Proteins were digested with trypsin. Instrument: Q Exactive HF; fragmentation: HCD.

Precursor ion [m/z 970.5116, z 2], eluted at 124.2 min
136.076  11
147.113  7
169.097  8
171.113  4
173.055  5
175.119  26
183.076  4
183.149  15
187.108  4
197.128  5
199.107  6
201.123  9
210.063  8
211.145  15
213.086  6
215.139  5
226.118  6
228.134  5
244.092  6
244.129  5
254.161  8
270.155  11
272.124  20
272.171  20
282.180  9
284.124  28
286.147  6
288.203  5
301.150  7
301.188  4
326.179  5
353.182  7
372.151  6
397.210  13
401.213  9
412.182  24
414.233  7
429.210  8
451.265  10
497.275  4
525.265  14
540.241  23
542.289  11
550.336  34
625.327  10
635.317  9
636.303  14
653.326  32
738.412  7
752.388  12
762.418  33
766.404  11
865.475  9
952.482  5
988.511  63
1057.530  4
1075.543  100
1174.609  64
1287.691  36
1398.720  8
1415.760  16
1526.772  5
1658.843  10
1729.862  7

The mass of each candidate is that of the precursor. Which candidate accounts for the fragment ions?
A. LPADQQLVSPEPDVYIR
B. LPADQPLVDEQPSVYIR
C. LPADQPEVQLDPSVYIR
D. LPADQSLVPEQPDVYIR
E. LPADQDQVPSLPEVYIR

Selected: A, LPADQQLVSPEPDVYIR.

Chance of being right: 99%
Interpreted peaks:
mz,ion
136.076,immonium Y
169.097,int(PA)
175.119,y1
183.149,a2
187.108,int(VS)
211.145,b2
213.086,int(PD)
244.092,int(DQ)
282.180,b3
284.124,int(PAD)
288.203,y2
372.151,int(DQQ)
397.210,b4
412.182,int(PADQ)
451.265,y3
497.275,a5
525.265,b5
540.241,int(PADQQ)
550.336,y4
625.327,a6
635.317,b6-H2O
636.303,b6-NH3
653.326,b6
738.412,a7
762.418,y6
766.404,b7
865.475,b8
988.511,y8
1057.530,y9-H2O
1075.543,y9
1174.609,y10
1287.691,y11
1398.720,y12-NH3
1415.760,y12
1526.772,y13-NH3
1658.843,y14
1729.862,y15